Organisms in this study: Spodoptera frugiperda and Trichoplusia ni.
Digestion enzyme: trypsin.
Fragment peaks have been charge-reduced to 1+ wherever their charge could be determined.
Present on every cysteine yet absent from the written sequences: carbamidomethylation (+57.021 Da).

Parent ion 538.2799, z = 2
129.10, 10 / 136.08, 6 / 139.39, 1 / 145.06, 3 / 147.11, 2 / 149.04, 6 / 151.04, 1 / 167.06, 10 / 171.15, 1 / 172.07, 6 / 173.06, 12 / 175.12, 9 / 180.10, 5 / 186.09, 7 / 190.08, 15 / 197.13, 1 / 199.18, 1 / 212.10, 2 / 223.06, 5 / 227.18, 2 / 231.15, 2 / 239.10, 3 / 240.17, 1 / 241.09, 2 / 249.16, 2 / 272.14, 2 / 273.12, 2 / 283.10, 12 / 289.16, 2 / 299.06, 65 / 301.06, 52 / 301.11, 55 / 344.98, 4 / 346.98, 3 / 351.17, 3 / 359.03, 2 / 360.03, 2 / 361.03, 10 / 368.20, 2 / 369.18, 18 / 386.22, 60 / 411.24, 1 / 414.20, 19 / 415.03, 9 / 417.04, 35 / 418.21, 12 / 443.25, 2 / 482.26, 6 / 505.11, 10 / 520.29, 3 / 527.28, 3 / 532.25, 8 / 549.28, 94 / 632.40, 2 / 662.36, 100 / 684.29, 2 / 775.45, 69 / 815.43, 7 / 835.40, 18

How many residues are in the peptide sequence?
Peptide length = 9 residues.

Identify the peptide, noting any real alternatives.
DGQLLYPNR
Confidence in the match: 0.99

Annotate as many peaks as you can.
mz,ion
175.12,y1 +R
289.16,y2 +N
386.22,y3 +P
549.28,y4 +Y
662.36,y5 +L
775.45,y6 +L
173.06,b2 +DG
301.11,b3 +Q
414.20,b4 +L
527.28,b5 +L
272.14,y2-17
369.18,y3-17
532.25,y4-17
283.10,b3-18
145.06,a2
273.12,a3
186.09,int GQ
199.18,int LL-28
212.10,int PN
227.18,int LL
136.08,Imm-Y

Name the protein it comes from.
SFRICE_041027 (SFRICE_041027, A0A2H1VUN1, Spodoptera frugiperda), residues 631 to 639; the same sequence is also encoded elsewhere (other genes: 2).

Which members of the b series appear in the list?
b2, b3, b4 and b5.